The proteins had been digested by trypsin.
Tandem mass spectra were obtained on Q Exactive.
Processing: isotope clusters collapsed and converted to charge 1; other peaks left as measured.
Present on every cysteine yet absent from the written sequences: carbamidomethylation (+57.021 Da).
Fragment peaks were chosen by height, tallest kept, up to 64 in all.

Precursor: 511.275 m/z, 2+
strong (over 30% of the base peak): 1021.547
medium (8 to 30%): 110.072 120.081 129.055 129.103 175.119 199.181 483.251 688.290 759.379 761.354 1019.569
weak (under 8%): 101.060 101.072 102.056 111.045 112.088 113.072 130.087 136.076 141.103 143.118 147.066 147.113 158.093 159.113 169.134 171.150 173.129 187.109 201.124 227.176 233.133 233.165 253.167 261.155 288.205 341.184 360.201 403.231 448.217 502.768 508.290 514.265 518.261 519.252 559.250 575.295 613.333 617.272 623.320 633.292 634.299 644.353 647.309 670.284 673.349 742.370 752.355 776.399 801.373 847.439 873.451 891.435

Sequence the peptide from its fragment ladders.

A precursor at m/z 511.275 with charge 2+ means a neutral mass of 1020.535 Da.

y series, reading in from the C-terminus, initial value water plus a proton (19.018):
y1 175.119: +156.101 = R
y 508.290: +333.171 = a stretch of undetermined residues
y 623.320: +115.030 = D
y 752.355: +129.035 = E
MH+ - last y ion: 269.19 = a gap that could be L/I + R

b series, N-terminal residue first, counted from a proton (1.007):
b 514.265: +513.258 = a stretch of undetermined residues
b 613.333: +99.068 = V
b 776.399: +163.066 = Y
b 847.439: +71.040 = A
Subtract the last b ion from the whole peptide (MH+, less water): 156.09 = R

So far the sequence reads <269.19>EDVYAR, with masses in place of the unread parts.

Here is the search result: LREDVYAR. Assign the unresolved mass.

LR accounts for the 269.19 gap (calc. 269.185).
Its calculated mass is 1020.535 Da, and the precursor gives 1020.535.

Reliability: 99%
Identified fragments: 102.056: immonium E | 112.088: immonium R-NH3 | 136.076: immonium Y | 158.093: y1-NH3 | 175.119: y1 | 253.167: b2-NH3 | 502.768: precursor-NH3++ | 508.290: y4 | 514.265: b4 | 613.333: b5 | 623.320: y5 | 752.355: y6 | 759.379: b6-NH3 | 776.399: b6 | 847.439: b7 | 891.435: y7-NH3 | 1021.547: precursor